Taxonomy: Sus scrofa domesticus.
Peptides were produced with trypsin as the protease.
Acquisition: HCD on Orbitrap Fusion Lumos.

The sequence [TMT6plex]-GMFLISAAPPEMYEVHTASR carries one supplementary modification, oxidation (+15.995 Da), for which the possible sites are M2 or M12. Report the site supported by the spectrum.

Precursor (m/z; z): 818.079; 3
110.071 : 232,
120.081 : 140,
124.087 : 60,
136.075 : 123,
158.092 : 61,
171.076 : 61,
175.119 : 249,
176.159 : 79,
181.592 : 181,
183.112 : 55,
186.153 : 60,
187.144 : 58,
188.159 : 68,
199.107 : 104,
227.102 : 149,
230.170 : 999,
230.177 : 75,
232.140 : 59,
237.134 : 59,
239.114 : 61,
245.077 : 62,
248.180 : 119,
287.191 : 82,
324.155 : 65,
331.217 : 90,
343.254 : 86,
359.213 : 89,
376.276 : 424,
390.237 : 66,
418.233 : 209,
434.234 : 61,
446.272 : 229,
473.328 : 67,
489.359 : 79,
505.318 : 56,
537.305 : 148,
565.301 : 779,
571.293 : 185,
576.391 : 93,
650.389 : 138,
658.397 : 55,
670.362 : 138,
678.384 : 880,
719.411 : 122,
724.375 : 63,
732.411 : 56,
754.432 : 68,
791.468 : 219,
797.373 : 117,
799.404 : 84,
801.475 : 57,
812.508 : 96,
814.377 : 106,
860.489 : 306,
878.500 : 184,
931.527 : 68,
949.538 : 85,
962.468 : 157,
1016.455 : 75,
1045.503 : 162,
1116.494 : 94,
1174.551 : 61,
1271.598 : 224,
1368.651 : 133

The site turns out to be M12: [TMT6plex]-GMFLISAAPPEM[Oxidation]YEVHTASR. The signal assigned to b3+ at 565.301, b4+ at 678.384 and b5+ at 791.468 is compatible with M12 and not with M2.

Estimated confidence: 99%
Explained peaks: 175.119 y1+, 434.234 y4+, 571.293 y5+, 670.362 y6+, 799.404 y7+, 962.468 y8+, 287.191 b1+, 418.233 b2+, 565.301 b3+, 678.384 b4+, 791.468 b5+, 878.500 b6+, 949.538 b7+, 158.092 y1-NH3+, 1045.503 y9-CH4SO+, 1174.551 y10-CH4SO+, 1271.598 y11-CH4SO+, 1368.651 y12-CH4SO+, 860.489 b6-H2O+, 931.527 b7-H2O+, 390.237 a2+, 537.305 a3+, 650.389 a4+, 199.107 internal PE-CO, 227.102 internal PE, 237.134 internal VH, 239.114 internal HT, 324.155 internal PPE, 110.071 H immonium, 120.081 F immonium, 136.075 Y immonium, 230.170 tag ion